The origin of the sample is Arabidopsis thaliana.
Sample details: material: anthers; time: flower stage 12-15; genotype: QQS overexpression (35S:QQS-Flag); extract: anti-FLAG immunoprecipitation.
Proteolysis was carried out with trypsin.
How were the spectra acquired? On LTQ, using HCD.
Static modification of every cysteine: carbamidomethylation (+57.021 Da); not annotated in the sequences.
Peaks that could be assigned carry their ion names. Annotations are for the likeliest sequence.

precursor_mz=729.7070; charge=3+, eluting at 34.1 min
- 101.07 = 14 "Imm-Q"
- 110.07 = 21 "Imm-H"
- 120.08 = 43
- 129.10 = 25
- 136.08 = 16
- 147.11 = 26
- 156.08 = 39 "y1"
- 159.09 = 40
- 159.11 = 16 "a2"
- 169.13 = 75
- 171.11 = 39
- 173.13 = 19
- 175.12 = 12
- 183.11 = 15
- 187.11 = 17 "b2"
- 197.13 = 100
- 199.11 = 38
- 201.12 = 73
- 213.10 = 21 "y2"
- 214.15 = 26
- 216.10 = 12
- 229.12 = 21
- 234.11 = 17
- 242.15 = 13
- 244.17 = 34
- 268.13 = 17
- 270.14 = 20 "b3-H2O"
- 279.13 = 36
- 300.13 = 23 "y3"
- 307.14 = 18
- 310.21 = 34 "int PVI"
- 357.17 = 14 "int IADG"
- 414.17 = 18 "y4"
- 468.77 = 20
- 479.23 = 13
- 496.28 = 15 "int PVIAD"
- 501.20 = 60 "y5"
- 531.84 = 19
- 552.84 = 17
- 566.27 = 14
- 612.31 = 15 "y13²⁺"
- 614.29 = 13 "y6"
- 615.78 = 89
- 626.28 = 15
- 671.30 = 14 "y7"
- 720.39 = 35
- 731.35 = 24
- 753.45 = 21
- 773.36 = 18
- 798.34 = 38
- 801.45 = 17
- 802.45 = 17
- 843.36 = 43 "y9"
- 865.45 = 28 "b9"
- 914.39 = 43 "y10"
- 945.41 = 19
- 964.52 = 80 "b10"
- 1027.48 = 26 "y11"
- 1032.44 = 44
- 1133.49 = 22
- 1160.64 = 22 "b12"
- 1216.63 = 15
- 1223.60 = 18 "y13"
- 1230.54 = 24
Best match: VSTLAAQHGVPVIADGGISNSGH
Assignment confidence: 99%
Elemental formula: C93H151N29O32 | Calculated monoisotopic mass: 2186.1080 Da | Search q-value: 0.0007 | Specificity: one end was not made by the enzyme | Order not shown by the fragments: V1-S2, T3-G9, P11-V12, D15-G16